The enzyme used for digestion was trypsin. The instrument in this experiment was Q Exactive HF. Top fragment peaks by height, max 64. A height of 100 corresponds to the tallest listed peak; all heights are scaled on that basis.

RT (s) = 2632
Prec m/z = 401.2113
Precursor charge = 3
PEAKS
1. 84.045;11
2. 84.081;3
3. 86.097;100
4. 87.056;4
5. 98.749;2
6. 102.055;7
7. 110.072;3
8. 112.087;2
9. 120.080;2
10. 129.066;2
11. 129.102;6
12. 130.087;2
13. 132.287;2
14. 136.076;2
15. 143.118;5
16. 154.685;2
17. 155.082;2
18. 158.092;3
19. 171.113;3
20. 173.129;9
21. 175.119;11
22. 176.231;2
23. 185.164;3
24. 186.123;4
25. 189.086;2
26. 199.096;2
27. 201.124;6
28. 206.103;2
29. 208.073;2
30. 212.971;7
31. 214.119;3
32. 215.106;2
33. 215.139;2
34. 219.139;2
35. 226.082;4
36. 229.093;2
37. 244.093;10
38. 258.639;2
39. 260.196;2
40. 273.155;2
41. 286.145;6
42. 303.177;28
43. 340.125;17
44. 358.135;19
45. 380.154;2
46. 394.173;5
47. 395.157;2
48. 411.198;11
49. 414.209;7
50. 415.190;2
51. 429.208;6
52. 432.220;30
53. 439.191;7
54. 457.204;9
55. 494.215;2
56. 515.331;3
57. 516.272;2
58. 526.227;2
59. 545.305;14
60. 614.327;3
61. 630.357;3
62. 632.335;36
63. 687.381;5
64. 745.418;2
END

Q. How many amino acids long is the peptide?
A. Peptide length = 10 residues.

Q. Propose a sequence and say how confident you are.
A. ENNVLSLEQR (99%)

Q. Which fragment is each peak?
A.
  84.05 Imm-E-H2O
  86.10 Imm-L/I
  87.06 Imm-N
  102.06 a1+
  112.09 Imm-R-NH3
  158.09 y1-NH3+
  173.13 internal-LS-CO
  175.12 y1+
  186.12 internal-NV-CO
  201.12 internal-LS
  214.12 internal-NV
  226.08 b2-H2O+
  229.09 internal-NN
  244.09 b2+
  273.16 y4++
  303.18 y2+
  340.13 b3-H2O+
  358.14 b3+
  414.21 y3-H2O+
  415.19 y3-NH3+
  429.21 a4+
  432.22 y3+
  439.19 b4-H2O+
  457.20 b4+
  545.31 y4+
  614.33 y5-H2O+
  632.34 y5+
  745.42 y6+

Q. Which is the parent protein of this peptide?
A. Phytanoyl-CoA dioxygenase, peroxisomal (PHYH, O18778), residues 49 to 58 (other genes whose proteins hold it: 1).